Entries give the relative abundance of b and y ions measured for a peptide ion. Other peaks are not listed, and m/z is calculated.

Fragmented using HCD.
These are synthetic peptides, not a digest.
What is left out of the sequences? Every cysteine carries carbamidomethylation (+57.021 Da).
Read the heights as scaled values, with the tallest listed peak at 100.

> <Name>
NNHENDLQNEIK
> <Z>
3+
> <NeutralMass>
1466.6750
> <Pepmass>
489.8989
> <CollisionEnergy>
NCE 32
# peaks
859.452 = 3.0 (y7)
837.349 = 14.0 (b7)
744.425 = 21.0 (y6)
724.265 = 100.0 (b6)
677.323 = 4.0 (y11^2)
631.341 = 67.0 (y5)
620.302 = 3.0 (y10^2)
609.238 = 15.0 (b5)
503.282 = 48.0 (y4)
495.195 = 14.0 (b4)
487.251 = 6.0 (y8^2)
483.207 = 2.0 (b8^2)
389.239 = 6.0 (y3)
372.716 = 11.0 (y6^2)
366.152 = 11.0 (b3)
362.636 = 20.0 (b6^2)
305.122 = 3.0 (b5^2)
260.197 = 30.0 (y2)
229.093 = 2.0 (b2)
147.113 = 27.0 (y1)
END

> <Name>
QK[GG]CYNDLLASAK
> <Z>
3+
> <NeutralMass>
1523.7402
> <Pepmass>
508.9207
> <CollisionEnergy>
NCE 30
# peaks
1036.452 = 3.0 (b7)
923.368 = 12.0 (b6)
831.457 = 8.0 (y8)
808.341 = 1.0 (b5)
717.414 = 28.0 (y7)
694.298 = 4.0 (b4)
602.387 = 26.0 (y6)
531.234 = 5.0 (b3)
489.303 = 100.0 (y5)
462.187 = 9.0 (b6^2)
404.674 = 2.0 (b5^2)
376.219 = 68.0 (y4)
371.204 = 5.0 (b2)
305.182 = 25.0 (y3)
301.697 = 1.0 (y6^2)
245.155 = 3.0 (y5^2)
218.150 = 14.0 (y2)
147.113 = 13.0 (y1)
END

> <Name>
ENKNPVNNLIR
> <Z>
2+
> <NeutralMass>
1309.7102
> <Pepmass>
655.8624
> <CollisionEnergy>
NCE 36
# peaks
1067.632 = 3.0 (y9)
939.537 = 31.0 (y8)
825.494 = 100.0 (y7)
728.441 = 5.0 (y6)
629.373 = 11.0 (y5)
534.320 = 1.0 (y9^2)
515.330 = 4.0 (y4)
486.231 = 6.0 (b4)
413.251 = 3.0 (y7^2)
401.287 = 2.0 (y3)
372.188 = 1.0 (b3)
288.203 = 2.0 (y2)
244.093 = 2.0 (b2)
175.119 = 9.0 (y1)
END

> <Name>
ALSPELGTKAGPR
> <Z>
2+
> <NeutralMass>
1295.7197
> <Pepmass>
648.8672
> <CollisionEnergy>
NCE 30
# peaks
1112.606 = 13.0 (y11)
1025.563 = 33.0 (b11)
928.521 = 8.0 (y9)
799.478 = 17.0 (y8)
686.394 = 26.0 (y7)
629.373 = 4.0 (y6)
613.349 = 4.0 (y12^2)
611.340 = 1.0 (b6)
556.807 = 72.0 (y11^2)
528.325 = 3.0 (y5)
513.291 = 100.0 (y10^2)
498.256 = 3.0 (b5)
464.764 = 3.0 (y9^2)
400.230 = 11.0 (y4)
329.193 = 4.0 (y3)
272.160 = 10.0 (b3)
185.128 = 19.0 (b2)
175.119 = 2.0 (y1)
END

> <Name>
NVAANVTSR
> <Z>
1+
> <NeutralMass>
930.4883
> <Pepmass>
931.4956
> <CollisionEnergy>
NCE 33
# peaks
718.384 = 18.0 (y7)
670.352 = 18.0 (b7)
647.347 = 13.0 (y6)
569.304 = 92.0 (b6)
470.236 = 77.0 (b5)
462.267 = 18.0 (y4)
363.199 = 21.0 (y3)
356.193 = 93.0 (b4)
285.156 = 100.0 (b3)
262.151 = 23.0 (y2)
214.119 = 83.0 (b2)
175.119 = 98.0 (y1)
END